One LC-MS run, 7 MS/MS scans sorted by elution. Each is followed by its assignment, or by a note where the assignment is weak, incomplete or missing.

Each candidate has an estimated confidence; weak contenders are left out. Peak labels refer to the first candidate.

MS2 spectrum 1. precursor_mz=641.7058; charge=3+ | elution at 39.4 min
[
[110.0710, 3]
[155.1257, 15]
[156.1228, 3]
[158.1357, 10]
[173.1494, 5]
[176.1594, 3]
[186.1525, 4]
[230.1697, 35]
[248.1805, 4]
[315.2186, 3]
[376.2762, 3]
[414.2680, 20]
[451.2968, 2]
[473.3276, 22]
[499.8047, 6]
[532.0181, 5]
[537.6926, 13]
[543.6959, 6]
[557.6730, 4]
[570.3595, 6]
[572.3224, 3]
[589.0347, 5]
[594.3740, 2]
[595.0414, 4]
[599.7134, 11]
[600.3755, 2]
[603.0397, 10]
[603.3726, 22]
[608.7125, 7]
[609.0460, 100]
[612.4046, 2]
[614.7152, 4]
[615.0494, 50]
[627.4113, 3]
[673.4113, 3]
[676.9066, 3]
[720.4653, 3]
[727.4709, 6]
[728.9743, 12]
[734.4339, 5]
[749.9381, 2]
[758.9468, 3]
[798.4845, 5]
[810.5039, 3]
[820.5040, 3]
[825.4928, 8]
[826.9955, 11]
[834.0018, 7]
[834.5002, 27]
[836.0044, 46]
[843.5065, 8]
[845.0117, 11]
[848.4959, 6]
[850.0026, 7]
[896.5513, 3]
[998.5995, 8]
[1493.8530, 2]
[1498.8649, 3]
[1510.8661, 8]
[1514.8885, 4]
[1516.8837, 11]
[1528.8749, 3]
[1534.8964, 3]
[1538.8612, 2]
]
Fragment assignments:
376.2762,y1
473.3276,y2
315.2186,y3++
414.2680,y5++
572.3224,b3
612.4046,y3-NH3
810.5039,y5-NH3
896.5513,y6-H3PO4
627.4113,y7-H3PO4++
998.5995,b5-H3PO4
499.8047,b5-H3PO4++
676.9066,b8-H3PO4++
609.0460,prec-H3PO4+++
230.1697,cleaved tag
Plausible peptides:
- (+42.01)-GDK(+229.16)K(+229.16)S(+79.97)PTRPK(+229.16) | near certain, 99%
Precursor mass error: -0.2 ppm; Explained intensity: 34%; Bonds covered: 5 of 9; Neutral mass: 1922.096 Da

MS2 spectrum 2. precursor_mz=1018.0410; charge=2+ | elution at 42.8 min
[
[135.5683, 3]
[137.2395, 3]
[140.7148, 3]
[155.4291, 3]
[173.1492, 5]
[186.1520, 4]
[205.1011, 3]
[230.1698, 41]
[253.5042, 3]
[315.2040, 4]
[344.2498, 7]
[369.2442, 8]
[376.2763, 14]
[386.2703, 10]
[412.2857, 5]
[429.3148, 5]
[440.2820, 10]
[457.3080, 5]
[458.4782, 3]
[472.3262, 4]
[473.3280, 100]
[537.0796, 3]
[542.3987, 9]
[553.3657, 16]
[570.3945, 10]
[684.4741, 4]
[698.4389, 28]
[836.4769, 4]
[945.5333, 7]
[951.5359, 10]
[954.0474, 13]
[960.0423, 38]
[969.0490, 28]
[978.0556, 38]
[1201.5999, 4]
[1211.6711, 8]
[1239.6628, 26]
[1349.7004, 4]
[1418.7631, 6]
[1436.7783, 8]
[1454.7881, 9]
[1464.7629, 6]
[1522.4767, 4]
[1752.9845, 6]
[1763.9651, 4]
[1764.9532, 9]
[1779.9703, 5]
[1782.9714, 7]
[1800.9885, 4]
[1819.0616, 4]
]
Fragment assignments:
376.2763,y1
473.3280,y2
698.4389,y4
386.2703,b1
457.3080,b2
570.3945,b3
440.2820,b2-NH3
553.3657,b3-NH3
1239.6628,b10-H3PO4
1464.7629,b12-H3PO4
429.3148,a2
542.3987,a3
969.0490,prec-H3PO4++
230.1698,cleaved tag
Plausible peptides:
- (+229.16)-RALPNNTSSS(+79.97)PQPK(+229.16) | toss-up, 55%
- (+229.16)-RALPNNT(+79.97)SSSPQPK(+229.16) | long shot, 10%
- (+229.16)-RALPNNTS(+79.97)SSPQPK(+229.16) | long shot, 10%
- (+229.16)-RALPNNTSS(+79.97)SPQPK(+229.16) | long shot, 10%
The site of the modification is ambiguous.
Neutral mass: 2034.067 Da

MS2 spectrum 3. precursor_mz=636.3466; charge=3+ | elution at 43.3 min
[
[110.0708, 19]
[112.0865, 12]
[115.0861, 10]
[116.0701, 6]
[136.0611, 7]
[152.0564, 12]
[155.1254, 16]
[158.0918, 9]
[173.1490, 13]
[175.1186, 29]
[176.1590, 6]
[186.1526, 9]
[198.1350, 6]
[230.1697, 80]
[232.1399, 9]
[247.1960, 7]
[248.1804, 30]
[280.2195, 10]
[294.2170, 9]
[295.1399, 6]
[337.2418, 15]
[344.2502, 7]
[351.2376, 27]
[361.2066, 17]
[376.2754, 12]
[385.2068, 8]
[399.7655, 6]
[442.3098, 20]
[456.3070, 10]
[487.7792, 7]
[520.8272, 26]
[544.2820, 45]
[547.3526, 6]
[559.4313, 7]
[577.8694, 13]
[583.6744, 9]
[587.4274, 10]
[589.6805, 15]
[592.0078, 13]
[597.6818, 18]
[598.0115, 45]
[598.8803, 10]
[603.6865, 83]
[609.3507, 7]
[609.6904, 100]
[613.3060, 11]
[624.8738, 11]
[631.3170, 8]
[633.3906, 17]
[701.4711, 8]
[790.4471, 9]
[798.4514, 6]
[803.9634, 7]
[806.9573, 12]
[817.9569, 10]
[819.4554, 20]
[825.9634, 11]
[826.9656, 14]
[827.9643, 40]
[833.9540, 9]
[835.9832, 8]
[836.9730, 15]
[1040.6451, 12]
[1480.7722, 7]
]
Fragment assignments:
175.1186,y1
232.1399,y2
544.2820,y5
587.4274,b1
294.2170,b1++
701.4711,b2
351.2376,b2++
399.7655,b3++
456.3070,b4++
1040.6451,b5
520.8272,b5++
598.8803,b6++
158.0918,y1-NH3
613.3060,y6-H3PO4
385.2068,y7-H3PO4++
633.3906,b7-H3PO4++
559.4313,a1
603.6865,prec-H3PO4+++
112.0865,imm. R-NH3
230.1697,cleaved tag
Plausible peptides:
- (+229.16)-K(+229.16)NPLERS(+79.97)PSQGR | near certain, 99%
Precursor mass error: -0.6 ppm; Explained intensity: 40%; Bonds covered: 9 of 11; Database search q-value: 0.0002; Neutral mass: 1906.018 Da

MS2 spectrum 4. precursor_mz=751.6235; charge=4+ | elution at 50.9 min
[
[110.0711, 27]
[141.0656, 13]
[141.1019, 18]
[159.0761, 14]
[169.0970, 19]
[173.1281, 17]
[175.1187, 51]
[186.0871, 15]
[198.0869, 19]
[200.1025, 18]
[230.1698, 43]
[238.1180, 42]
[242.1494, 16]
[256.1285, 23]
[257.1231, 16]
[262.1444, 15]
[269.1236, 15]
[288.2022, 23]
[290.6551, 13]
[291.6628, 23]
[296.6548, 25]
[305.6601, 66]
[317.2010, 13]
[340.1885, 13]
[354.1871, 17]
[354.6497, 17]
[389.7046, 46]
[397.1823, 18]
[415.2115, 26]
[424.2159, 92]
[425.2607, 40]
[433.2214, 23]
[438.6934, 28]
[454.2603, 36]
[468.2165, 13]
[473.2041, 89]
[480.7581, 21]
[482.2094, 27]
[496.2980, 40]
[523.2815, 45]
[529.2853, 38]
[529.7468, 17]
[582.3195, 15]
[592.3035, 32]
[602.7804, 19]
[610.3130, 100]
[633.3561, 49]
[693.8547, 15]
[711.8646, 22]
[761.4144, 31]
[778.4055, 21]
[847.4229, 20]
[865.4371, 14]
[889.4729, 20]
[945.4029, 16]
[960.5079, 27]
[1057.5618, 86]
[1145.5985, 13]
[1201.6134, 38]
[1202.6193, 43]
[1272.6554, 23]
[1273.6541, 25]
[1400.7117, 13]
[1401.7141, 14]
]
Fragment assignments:
175.1187,y1
288.2022,y2
425.2607,y3
496.2980,y4
633.3561,y5
761.4144,y6
889.4729,y7
960.5079,y8
480.7581,y8++
1057.5618,y9
529.2853,y9++
1201.6134,y11
1272.6554,y12
1400.7117,y14
317.2010,b1
454.2603,b2
354.6497,b4++
438.6934,b6++
482.2094,b7++
602.7804,b9++
592.3035,y11-H2O++
523.2815,b3-H3PO4
262.1444,b3-H3PO4++
610.3130,b4-H3PO4
305.6601,b4-H3PO4++
354.1871,b5-H3PO4++
778.4055,b6-H3PO4
389.7046,b6-H3PO4++
865.4371,b7-H3PO4
945.4029,b7-H2O
433.2214,b7-H3PO4++
473.2041,b7-H2O++
529.7468,b8-H2O++
141.0656,internal AS-H2O
141.1019,internal PA-CO
159.0761,internal AS
169.0970,internal PA
186.0871,internal GAG
200.1025,internal AQ
238.1180,internal SPA-H2O
242.1494,internal LQ
256.1285,internal SPA
257.1231,internal QQ
110.0711,imm. H
230.1698,cleaved tag
1202.6193,y11 M+1
1273.6541,y12 M+1
1401.7141,y14 M+1
Plausible peptides:
- (+229.16)-SHS(+79.97)SPASLQLGTGAGAAGSPAQQHAHLR | toss-up, 55%
- (+229.16)-SHSS(+79.97)PASLQLGTGAGAAGSPAQQHAHLR | toss-up, 40%
The site of the modification is ambiguous.
Neutral mass: 3002.465 Da

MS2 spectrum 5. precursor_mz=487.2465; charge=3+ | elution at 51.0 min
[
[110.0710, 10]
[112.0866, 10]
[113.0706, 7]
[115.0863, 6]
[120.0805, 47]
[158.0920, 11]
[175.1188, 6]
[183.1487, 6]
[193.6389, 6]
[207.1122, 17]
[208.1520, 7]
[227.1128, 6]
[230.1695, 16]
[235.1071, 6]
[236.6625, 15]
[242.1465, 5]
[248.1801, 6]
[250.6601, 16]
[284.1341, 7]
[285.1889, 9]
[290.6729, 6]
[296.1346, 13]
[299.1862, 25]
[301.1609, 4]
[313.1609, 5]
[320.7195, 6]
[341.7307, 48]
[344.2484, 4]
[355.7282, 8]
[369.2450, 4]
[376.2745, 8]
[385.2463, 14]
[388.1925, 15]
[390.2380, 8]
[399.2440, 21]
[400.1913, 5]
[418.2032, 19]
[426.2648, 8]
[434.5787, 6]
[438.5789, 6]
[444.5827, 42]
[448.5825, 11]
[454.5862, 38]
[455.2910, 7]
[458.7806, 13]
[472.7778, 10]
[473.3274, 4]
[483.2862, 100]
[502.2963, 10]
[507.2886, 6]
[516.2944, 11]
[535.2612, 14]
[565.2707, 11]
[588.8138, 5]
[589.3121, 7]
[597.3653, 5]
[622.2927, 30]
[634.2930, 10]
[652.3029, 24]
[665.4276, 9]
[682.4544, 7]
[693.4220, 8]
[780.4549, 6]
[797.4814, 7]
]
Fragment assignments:
175.1188,y1
193.6389,b1++
250.6601,b3++
597.3653,b4
299.1862,b4++
355.7282,b5++
797.4814,b6
399.2440,b6++
472.7778,b7++
158.0920,y1-NH3
418.2032,y4-H3PO4
565.2707,y5-H3PO4
652.3029,y6-H3PO4
426.2648,b2-NH3
483.2862,b3-NH3
242.1465,b3-NH3++
290.6729,b4-NH3++
693.4220,b5-NH3
780.4549,b6-NH3
390.2380,b6-H2O++
507.2886,b8-H3PO4++
454.5862,prec-H3PO4+++
207.1122,internal SF-CO
235.1071,internal SF
112.0866,imm. R-NH3
120.0805,imm. F
230.1695,cleaved tag
Plausible peptides:
- (+229.16)-RGGPISFS(+79.97)SSR | toss-up, 40%
- (+229.16)-RGGPISFSSS(+79.97)R | long shot, 35%
- (+229.16)-RGGPISFSS(+79.97)SR | long shot, 20%
The site of the modification is ambiguous.
Neutral mass: 1458.718 Da

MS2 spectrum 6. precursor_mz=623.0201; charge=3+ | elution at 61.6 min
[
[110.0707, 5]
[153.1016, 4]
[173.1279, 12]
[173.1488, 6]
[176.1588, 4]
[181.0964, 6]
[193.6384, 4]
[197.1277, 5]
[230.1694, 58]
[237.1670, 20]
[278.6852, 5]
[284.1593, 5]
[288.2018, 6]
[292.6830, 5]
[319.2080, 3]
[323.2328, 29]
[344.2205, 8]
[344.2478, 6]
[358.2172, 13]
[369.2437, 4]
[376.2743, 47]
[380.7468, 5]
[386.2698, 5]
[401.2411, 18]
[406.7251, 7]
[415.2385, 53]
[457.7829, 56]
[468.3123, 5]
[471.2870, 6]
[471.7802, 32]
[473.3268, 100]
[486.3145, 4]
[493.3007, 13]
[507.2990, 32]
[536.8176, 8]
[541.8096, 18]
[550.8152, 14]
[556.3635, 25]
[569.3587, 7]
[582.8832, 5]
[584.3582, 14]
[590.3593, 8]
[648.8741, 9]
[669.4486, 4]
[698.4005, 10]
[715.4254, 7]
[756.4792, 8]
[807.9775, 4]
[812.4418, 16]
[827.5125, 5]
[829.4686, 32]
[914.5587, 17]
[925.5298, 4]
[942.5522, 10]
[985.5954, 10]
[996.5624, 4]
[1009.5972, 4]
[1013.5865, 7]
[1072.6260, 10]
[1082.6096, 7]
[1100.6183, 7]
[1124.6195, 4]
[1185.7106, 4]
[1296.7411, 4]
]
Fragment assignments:
376.2743,y1
473.3268,y2
237.1670,y2++
386.2698,b1
193.6384,b1++
715.4254,b4
358.2172,b4++
829.4686,b5
415.2385,b5++
942.5522,b6
471.7802,b6++
1013.5865,b7
507.2990,b7++
1100.6183,b8
550.8152,b8++
556.3635,y3-H3PO4
278.6852,y3-H3PO4++
669.4486,y4-H3PO4
756.4792,y5-H3PO4
827.5125,y6-H3PO4
468.3123,b2-NH3
569.3587,b3-NH3
698.4005,b4-NH3
812.4418,b5-NH3
406.7251,b5-NH3++
925.5298,b6-NH3
996.5624,b7-NH3
1082.6096,b8-H2O
541.8096,b8-H2O++
1296.7411,b10-H3PO4
648.8741,b10-H3PO4++
914.5587,a6
985.5954,a7
1072.6260,a8
590.3593,prec-H3PO4+++
230.1694,cleaved tag
Plausible peptides:
- (+229.16)-RVTENLASLT(+79.97)PK(+229.16) | near certain, 99%
Precursor mass error: +0.2 ppm; Explained intensity: 71%; Bonds covered: 8 of 11; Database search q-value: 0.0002; Neutral mass: 1866.038 Da

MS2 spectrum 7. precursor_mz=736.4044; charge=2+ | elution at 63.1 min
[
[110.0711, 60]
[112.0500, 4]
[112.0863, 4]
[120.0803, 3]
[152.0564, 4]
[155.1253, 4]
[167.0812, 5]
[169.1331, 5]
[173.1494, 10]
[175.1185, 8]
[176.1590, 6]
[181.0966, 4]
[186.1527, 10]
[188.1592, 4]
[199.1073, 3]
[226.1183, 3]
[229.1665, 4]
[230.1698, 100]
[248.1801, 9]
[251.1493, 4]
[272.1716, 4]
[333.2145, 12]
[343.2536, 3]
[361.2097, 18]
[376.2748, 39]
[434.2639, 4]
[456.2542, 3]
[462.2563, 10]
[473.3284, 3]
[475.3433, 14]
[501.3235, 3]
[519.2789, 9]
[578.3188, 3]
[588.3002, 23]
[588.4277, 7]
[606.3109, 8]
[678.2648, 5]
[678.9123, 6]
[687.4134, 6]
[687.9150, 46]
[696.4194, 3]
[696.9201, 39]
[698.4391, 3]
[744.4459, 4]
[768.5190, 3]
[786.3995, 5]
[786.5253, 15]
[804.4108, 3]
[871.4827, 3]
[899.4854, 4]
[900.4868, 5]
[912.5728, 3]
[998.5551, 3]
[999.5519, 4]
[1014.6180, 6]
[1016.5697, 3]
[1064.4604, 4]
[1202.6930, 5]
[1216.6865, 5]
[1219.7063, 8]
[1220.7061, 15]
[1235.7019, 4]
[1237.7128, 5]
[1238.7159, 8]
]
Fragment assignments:
376.2748,y1
475.3433,y2
588.4277,y3
786.5253,y5
361.2097,b1
462.2563,b2
519.2789,b3
768.5190,y5-H2O
912.5728,y7-H3PO4
588.3002,b4-H3PO4
786.3995,b6-H3PO4
899.4854,b7-H3PO4
998.5551,b8-H3PO4
333.2145,a1
434.2639,a2
687.4134,prec-H3PO4++
230.1698,cleaved tag
Plausible peptides:
- (+229.16)-MTGS(+79.97)PTLVK(+229.16) | very likely, 95%
Precursor mass error: +1.3 ppm; Explained intensity: 43%; Bonds covered: 7 of 8; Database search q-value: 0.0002; Neutral mass: 1470.794 Da

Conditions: The sample analysed here came from Homo sapiens. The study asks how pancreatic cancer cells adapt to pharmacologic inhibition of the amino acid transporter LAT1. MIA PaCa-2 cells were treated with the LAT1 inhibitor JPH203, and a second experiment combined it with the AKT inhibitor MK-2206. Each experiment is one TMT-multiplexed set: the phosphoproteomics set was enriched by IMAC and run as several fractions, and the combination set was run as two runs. Proteins were cut into peptides with trypsin. The spectra were recorded on Q Exactive.